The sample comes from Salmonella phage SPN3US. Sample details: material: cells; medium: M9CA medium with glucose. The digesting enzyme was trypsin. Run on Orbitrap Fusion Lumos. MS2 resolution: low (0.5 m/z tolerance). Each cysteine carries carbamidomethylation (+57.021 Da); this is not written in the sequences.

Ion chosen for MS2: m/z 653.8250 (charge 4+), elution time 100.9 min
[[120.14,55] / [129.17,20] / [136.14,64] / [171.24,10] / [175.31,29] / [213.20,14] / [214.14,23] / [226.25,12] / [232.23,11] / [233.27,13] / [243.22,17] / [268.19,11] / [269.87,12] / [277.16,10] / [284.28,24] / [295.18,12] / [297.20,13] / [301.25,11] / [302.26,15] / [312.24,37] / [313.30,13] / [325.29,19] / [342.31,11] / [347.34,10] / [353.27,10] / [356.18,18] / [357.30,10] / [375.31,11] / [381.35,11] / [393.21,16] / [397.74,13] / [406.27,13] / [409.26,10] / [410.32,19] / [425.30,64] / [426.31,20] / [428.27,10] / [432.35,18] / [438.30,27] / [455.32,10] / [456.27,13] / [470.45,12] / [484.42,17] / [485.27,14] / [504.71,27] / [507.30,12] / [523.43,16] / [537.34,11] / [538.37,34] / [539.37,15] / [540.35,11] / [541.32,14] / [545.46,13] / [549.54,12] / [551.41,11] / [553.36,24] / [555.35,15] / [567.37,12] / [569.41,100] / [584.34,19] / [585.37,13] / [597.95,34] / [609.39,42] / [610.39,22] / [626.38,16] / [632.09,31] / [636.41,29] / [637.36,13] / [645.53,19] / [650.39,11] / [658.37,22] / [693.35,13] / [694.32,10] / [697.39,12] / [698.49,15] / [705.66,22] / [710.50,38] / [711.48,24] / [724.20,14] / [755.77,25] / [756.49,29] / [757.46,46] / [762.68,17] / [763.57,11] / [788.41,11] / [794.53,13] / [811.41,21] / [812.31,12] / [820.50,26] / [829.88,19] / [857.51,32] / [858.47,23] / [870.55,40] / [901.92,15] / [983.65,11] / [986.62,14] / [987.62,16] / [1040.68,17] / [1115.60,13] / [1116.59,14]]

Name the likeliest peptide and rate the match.
#1 VNKLELNYDNFM[Oxidation]EEFTAILHR	99%

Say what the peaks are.
312.24 y2 | 425.30 y3 | 538.37 y4 | 609.39 y5 | 710.50 y6 | 857.51 y7 | 986.62 y8 | 1115.60 y9 | 632.09 y10^2 | 705.66 y11^2 | 762.68 y12^2 | 214.14 b2 | 342.31 b3 | 455.32 b4 | 584.34 b5 | 697.39 b6 | 406.27 b7^2 | 545.46 b9^2 | 295.18 y2-NH3 | 438.30 b4-NH3 | 567.37 b5-NH3 | 120.14 imm(F) | 136.14 imm(Y) | 426.31 y3 M+1 | 539.37 y4 M+1 | 610.39 y5 M+1